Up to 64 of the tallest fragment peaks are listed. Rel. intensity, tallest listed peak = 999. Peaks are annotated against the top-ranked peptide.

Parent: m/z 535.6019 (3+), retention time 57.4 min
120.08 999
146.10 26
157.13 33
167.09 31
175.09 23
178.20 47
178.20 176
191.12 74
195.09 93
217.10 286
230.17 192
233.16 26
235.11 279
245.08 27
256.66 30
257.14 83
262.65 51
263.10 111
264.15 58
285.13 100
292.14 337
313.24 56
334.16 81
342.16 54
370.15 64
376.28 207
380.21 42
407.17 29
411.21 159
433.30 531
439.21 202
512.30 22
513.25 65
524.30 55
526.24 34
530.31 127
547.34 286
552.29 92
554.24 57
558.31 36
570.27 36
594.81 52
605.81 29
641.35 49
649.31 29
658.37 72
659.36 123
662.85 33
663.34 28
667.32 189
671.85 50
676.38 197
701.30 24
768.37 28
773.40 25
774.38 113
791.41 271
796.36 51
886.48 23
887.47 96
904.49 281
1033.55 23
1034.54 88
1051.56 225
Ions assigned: 120.08 -> imm F; 167.09 -> internal GH-CO; 195.09 -> internal GH; 230.17 -> tag ion; 235.11 -> a2; 245.08 -> internal DE; 257.14 -> internal HF-CO; 263.10 -> b2; 285.13 -> internal HF; 292.14 -> internal PGH; 342.16 -> internal GHF; 376.28 -> y1; 407.17 -> internal DPGH; 433.30 -> y2; 439.21 -> internal PGHF; 513.25 -> internal HFLD; 526.24 -> a5; 530.31 -> y3-NH3; 547.34 -> y3; 552.29 -> internal PGHFL; 554.24 -> b5; 594.81 -> y8++; 658.37 -> y4-H2O; 659.36 -> y4-NH3; 662.85 -> y10-H2O++; 663.34 -> y10-NH3++; 667.32 -> internal PGHFLD; 671.85 -> y10++; 676.38 -> y4; 701.30 -> b6; 773.40 -> y5-H2O; 774.38 -> y5-NH3; 791.41 -> y5; 886.48 -> y6-H2O; 887.47 -> y6-NH3; 904.49 -> y6; 1033.55 -> y7-H2O; 1034.54 -> y7-NH3; 1051.56 -> y7
Top hit: FDPGHFLDENGK(+229.16) (confidence 0.99)
Chemical formula: C70[13C]4H106N17[15N]O22; Theoretical neutral mass: 1603.7834 Da; Precursor error: +0.3 ppm; Matched intensity: 79%; Backbone bonds with an ion: 9 of 11; Precursor neutral mass: 1603.784 Da; Stretches of unproven order: F1-D2, P3-G4

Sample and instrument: Sample: Mus musculus. Conditions of this sample: run type: fraction series; material: liver; genotype: Hlcs floxed; time: 24 h fasted; tmt mix: eGFP-injected control and iCre-injected Hlcs liver knockout; fraction: 17. The peptides result from digestion with trypsin. Which instrument and fragmentation? Orbitrap Fusion Lumos and HCD.